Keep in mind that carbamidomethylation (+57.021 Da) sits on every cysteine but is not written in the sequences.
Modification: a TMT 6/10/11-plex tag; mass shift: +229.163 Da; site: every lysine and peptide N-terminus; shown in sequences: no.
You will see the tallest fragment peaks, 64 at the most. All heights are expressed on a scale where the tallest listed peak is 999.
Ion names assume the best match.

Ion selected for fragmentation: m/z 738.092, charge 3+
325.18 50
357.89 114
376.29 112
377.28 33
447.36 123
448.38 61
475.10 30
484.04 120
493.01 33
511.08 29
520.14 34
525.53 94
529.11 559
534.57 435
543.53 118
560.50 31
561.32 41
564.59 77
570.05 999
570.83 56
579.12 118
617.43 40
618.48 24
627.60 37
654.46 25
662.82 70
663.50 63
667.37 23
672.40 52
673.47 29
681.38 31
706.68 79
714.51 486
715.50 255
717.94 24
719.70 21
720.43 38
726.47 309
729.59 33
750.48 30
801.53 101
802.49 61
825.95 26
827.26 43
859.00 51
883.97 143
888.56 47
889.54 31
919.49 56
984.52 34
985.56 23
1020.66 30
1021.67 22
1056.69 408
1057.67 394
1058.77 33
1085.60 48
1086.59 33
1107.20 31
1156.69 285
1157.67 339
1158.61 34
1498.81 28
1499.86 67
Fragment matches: y5(2+) 357.89, y1 376.29, y1 isotope 377.28, y2 447.36, b3-H2O 525.53, y9(2+) 529.11, b9-H2O(2+) 534.57, b9(2+) or b3 543.53, y3 560.50, y10(2+) 564.59, b10-H2O(2+) 570.05, b10(2+) 579.12, y4 617.43, b11(2+) 627.60, b12(2+) 662.82, b4 672.40, b4 isotope 673.47, y5 714.51, y5 isotope 715.50, b5 729.59, y6 801.53, y6 isotope 802.49, b17(2+) 883.97, y7 888.56, y7 isotope 889.54, b8 984.52, b8 isotope 985.56, y9 1056.69, b9 1085.60, b9 isotope 1086.59, b10 1156.69, b14 1498.81
Match: VTLEGPSATAPASSPGLAK
Certainty: secure, 99%
Intensity explained: 69%; Cleavages seen: 13 of 18; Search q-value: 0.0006; From protein: Coiled-coil and C2 domain-containing protein 1A (CC2D1A, Q6P1N0); Species: Homo sapiens; Order taken from the database: V1-E4, P6-A8

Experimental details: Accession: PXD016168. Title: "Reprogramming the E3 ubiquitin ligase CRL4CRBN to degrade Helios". Sampled organism(s): Homo sapiens. Digestion protease: trypsin. Acquisition: CID on Orbitrap Fusion Lumos. Low-resolution MS/MS; allow 0.5 m/z on fragment masses.